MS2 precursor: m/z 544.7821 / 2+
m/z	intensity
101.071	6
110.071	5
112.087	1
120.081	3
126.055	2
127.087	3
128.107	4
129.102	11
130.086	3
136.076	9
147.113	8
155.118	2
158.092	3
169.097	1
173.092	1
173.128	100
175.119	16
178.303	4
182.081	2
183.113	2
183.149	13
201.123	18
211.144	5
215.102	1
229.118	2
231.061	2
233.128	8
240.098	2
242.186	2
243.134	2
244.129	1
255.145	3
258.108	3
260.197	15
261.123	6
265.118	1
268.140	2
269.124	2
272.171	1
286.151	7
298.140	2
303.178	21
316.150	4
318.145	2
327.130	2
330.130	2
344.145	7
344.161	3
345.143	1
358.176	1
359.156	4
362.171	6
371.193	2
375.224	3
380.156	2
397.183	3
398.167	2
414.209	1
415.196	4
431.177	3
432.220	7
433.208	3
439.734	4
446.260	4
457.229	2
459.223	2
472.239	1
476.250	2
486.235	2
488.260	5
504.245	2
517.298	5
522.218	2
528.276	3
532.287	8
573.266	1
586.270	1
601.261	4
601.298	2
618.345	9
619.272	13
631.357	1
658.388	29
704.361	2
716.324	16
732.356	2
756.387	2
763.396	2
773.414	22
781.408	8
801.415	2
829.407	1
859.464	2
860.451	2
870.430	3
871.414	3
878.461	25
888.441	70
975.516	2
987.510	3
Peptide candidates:
* TVDDILEQR (confidence 99%)
PTMs: none | Bond coverage: 7 of 8 | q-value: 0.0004 | Organism: Scylla paramamosain | Neutral mass: 1087.550 Da
Peak annotations:
175.119: y1
303.178: y2
432.220: y3
658.388: y5
773.414: y6
888.441: y7
987.510: y8
201.123: b2
316.150: b3
431.177: b4
158.092: y1-NH3
286.151: y2-NH3
414.209: y3-H2O
415.196: y3-NH3
528.276: y4-NH3
756.387: y6-NH3
870.430: y7-H2O
871.414: y7-NH3
183.113: b2-H2O
298.140: b3-H2O
173.128: a2
215.102: internal VD
229.118: internal DI
231.061: internal DD
240.098: internal EQ-H2O
243.134: internal LE
258.108: internal EQ
330.130: internal VDD
344.145: internal DDI
371.193: internal LEQ
457.229: internal DDIL
101.071: immonium Q
112.087: immonium R-NH3
Likely also present: LPPYTAADLK, charge 2, m/z 544.80; its peaks: y1 147.113, b2 211.144, y2 260.197, y3 375.224, y4 446.260, y5 517.298, y6 618.345, y7 781.408, b8 829.407, y8 878.461, y9 975.516

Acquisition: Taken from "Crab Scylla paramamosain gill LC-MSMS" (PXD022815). Taxon: Scylla paramamosain. Protein cleavage by trypsin. Spectra were acquired by HCD fragmentation; the instrument was Orbitrap Fusion Lumos.